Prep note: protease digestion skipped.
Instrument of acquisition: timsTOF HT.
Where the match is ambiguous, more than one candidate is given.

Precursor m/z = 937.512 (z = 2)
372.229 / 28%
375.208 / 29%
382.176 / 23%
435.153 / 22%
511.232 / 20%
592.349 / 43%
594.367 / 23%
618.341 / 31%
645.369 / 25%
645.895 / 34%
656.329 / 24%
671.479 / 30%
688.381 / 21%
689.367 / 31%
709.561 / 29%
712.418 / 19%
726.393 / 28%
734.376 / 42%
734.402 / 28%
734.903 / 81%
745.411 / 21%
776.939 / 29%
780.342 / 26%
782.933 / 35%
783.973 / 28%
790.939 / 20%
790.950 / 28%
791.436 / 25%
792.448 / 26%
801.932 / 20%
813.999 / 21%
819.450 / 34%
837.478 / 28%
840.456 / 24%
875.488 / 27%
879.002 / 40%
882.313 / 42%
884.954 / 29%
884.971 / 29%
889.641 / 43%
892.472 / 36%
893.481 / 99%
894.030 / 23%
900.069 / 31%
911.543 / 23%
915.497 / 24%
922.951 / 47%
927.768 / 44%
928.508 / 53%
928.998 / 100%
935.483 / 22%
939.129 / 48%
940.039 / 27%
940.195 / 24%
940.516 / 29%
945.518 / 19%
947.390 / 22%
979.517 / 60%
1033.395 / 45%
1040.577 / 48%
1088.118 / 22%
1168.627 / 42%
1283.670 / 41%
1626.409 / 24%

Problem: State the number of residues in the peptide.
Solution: Residue count: 19.

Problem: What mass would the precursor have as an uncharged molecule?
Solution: Neutral mass = 2 × (m/z − 1.00728) = 1873.009 Da.

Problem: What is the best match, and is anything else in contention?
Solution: (ac)-SSSRPVALVTGANKGIGFA, probability 0.99

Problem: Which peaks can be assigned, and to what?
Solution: precursor-NH3²⁺ (928.998) | precursor-H2O²⁺ (928.508) | b10 (1040.577) | y6 (592.349) | b12 (1168.627) | b17²⁺ (819.450) | y7-NH3 (689.367) | y16-H2O²⁺ (776.939) | b15²⁺ (734.402) | b16²⁺ 13C (791.436) | b6 (656.329) | b8 (840.456) | y10 (935.483) | b16²⁺ (790.939)